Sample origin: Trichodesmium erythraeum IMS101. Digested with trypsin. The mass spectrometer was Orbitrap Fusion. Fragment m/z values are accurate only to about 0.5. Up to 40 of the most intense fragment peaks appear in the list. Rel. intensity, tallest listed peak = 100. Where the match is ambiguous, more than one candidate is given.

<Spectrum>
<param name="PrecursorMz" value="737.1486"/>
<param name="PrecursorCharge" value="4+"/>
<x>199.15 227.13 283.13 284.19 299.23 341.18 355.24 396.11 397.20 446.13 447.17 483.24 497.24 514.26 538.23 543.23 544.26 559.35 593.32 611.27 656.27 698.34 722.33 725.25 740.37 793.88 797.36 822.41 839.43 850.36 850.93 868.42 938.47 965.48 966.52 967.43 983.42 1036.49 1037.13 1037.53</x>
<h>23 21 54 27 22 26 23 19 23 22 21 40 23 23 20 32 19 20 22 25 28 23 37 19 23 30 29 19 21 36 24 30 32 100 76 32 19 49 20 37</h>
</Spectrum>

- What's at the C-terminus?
  Lysine, K.

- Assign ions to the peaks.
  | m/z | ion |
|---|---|
| 199.15 | a2 |
| 227.13 | b2 |
| 341.18 | b3 |
| 355.24 | y3 |
| 483.24 | y9(2+) |
| 559.35 | b5 |
| 593.32 | y18(3+) |
| 656.27 | b6-NH3 |
| 698.34 | y6 |
| 740.37 | y15(2+) |
| 797.36 | y7 |
| 868.42 | y8 |
| 938.47 | y19(2+) |
| 965.48 | y9 |
| 966.52 | y9 isotope |
| 1036.49 | y10 |

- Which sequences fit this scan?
  - LLNFANPDSVPGQLAATTVAPAVETLAHK (99%)

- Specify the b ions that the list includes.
  b2, b3 and b5.

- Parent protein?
  L-glutamate gamma-semialdehyde dehydrogenase (Tery_3446, Q10YY5), residues 98 to 126.